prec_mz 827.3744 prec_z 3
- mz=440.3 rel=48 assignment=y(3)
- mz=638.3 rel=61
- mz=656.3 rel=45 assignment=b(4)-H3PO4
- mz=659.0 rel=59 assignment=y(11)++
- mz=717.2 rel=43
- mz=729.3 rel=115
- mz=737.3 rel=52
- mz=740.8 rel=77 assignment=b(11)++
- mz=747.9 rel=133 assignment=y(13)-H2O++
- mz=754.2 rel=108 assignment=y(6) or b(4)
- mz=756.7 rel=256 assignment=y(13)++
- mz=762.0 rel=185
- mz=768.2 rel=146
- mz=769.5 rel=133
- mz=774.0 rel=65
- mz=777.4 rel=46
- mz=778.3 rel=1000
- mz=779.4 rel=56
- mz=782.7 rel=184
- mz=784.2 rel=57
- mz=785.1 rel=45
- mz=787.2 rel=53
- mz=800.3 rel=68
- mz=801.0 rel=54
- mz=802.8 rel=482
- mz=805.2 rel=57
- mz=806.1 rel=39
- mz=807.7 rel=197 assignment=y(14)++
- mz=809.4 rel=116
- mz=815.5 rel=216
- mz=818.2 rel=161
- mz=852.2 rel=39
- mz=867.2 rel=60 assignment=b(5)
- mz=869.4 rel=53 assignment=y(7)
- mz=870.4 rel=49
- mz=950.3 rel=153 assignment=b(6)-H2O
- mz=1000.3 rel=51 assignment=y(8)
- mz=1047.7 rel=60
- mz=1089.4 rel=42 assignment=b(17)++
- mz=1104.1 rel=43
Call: [TMT6plex]-NS[Phospho]QDITPVDNSMDSNIHQR
Assignment confidence: very strong, 98%
PTMs: a TMT 6/10/11-plex tag on the N-terminus and phosphorylation on S2 | Calculated mass: 2479.1002 Da | Precursor error: +0.5 ppm | Share of listed intensity explained: 26% | Cleavages seen: 7 of 18 | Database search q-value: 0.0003 | Protein's organism: Homo sapiens | Precursor neutral mass: 2479.101 Da | Residues the ladder does not order: N1-I5, P7-V8, D9-S11, D13-I16, Q18-R19

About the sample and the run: Sample organism: Homo sapiens. Recorded for this sample: strain: HEK293T; material: cells; extract: phosphopeptide enrichment (Fe-NTA); fraction: 5. The proteins underwent trypsin digestion. Precursors were fragmented using CID; instrument: Orbitrap Fusion Lumos. Expect fragment mass errors of up to 0.5 m/z.